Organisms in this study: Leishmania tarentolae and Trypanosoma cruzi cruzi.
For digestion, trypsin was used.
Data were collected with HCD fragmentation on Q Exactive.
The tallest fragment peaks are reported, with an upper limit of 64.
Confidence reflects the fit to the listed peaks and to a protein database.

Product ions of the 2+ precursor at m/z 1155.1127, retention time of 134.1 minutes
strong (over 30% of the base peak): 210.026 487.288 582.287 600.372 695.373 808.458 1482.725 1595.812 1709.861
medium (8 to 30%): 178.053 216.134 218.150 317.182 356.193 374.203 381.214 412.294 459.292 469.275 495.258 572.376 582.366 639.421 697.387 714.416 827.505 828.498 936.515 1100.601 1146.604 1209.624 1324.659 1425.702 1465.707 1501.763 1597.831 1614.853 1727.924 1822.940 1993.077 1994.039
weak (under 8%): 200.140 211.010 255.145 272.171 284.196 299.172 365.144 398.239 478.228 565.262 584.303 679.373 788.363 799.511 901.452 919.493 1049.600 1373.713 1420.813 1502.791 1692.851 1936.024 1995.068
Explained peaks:
  200.140 y2-H2O
  216.134 int SK
  218.150 y2
  284.196 int GLL
  299.172 b3-H2O
  317.182 b3
  356.193 b4-H2O
  365.144 int SNY
  374.203 b4
  381.214 y3
  398.239 int GLLN
  412.294 int KGLL
  459.292 a5
  469.275 b5-H2O
  478.228 y4-NH3
  487.288 b5
  495.258 y4
  565.262 y5-NH3
  572.376 a6
  582.287 y5
  582.366 b6-H2O
  600.372 b6
  695.373 y6
  697.387 b7-NH3
  714.416 b7
  808.458 y7
  827.505 b8
  919.493 y8-NH3
  936.515 y8
  1049.600 y9
  1100.601 b11
  1146.604 precursor-NH3^2+
  1209.624 y10
  1324.659 y11
  1373.713 b13
  1425.702 y12
  1465.707 y13-NH3
  1482.725 y13
  1501.763 b14
  1595.812 y14
  1597.831 b15-NH3
  1614.853 b15
  1709.861 y15
  1727.924 b16
  1822.940 y16
  1936.024 y17
Match: TSKGLLNLGTDC(cam)LQLLSNYAK 0.99
Modified residues: carbamidomethylation on C12
Elemental formula: C100H169N27O33S
Calculated monoisotopic mass: 2308.2097 Da
Precursor error: +0.5 ppm
Share of listed intensity explained: 84%
Bond coverage: 17 of 20
Protein match: Uncharacterized protein (LtaPh_1612200, A0A640KCQ4)
Position in protein: 705-725
Taxon: Leishmania tarentolae
Neutral mass: 2308.211 Da
Order not fixed by the main ion series: T1-K3, A20-K21